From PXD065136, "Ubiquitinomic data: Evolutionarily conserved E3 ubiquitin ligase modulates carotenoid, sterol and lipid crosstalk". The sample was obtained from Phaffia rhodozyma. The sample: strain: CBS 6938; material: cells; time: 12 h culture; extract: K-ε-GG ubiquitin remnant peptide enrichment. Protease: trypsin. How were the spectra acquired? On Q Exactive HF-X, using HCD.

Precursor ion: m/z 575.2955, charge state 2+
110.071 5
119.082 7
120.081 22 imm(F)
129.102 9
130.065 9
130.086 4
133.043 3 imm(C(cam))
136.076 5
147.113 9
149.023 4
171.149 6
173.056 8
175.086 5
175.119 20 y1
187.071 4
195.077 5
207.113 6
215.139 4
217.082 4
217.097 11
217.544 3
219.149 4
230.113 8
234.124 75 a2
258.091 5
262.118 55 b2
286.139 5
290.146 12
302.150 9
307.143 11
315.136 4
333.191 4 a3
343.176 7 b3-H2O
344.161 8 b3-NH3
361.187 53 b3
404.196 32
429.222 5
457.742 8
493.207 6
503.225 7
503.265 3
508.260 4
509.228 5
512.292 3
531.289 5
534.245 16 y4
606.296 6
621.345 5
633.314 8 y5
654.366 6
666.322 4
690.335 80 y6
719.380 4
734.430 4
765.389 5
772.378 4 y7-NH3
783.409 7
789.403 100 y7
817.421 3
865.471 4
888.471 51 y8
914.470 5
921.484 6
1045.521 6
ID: NFVVGVC[+57.0215]QAR (99%)
Modifications: carbamidomethylation on C7
Formula: C49H80N16O14S
Calculated mass: 1148.5761 Da
Precursor error: +0.3 ppm
Intensity explained: 62%
Cleavages seen: 6 of 9